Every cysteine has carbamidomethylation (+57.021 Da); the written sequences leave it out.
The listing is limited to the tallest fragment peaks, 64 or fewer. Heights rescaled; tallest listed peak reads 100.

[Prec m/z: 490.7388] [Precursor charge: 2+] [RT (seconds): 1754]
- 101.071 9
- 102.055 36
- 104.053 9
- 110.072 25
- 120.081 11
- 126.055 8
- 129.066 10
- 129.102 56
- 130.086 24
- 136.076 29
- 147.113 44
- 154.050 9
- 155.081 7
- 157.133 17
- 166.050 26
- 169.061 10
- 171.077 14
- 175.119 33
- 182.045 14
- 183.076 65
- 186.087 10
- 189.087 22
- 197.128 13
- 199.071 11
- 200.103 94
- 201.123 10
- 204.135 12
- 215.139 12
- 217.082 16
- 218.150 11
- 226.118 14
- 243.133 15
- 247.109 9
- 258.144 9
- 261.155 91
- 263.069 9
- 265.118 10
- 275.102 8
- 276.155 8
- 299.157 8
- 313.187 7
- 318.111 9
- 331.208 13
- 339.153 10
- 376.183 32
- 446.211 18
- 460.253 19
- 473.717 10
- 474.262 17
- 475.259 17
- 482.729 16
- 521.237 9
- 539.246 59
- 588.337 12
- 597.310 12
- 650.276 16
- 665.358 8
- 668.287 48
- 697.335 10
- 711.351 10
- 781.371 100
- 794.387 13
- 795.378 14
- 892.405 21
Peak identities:
- immonium Q, 101.071
- immonium E, 102.055
- y1-H2O, 129.102
- y1-NH3, 130.086
- immonium Y, 136.076
- y1, 147.113
- b2-NH3, 183.076
- b2, 200.103
- y2, 204.135
- int LE-CO, 215.139
- int LE, 243.133
- y3, 261.155
- b3, 313.187
- y4, 376.183
- y8-H2O++, 446.211
- y5-H2O, 521.237
- y5, 539.246
- y6-H2O, 650.276
- y6, 668.287
- y7, 781.371
- y8-NH3, 892.405
Candidate sequences:
1. AQLEYDGGK (99%)
Chemical formula: C42H65N11O16
Monoisotopic mass: 979.4611 Da
Precursor mass error: +2.0 ppm
Intensity explained: 59%
Backbone bonds with an ion: 7 of 8
Protein match: FYVE, RhoGEF and PH domain-containing protein 4 (FGD4, Q96M96)
Location: 598-606
Species: Homo sapiens
Observed mass: 979.463 Da
Residues the ladder does not order: A1-Q2

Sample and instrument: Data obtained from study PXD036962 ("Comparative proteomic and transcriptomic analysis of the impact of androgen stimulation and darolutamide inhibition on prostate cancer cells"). The sample under study is from Homo sapiens. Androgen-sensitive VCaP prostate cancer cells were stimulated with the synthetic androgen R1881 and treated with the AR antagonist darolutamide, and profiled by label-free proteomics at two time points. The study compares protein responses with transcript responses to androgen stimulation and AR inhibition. Sample conditions: strain: VCaP; material: prostate cancer cell line. The protease here was trypsin. Mass spectrometer: Q Exactive Plus. Fragmentation method: HCD.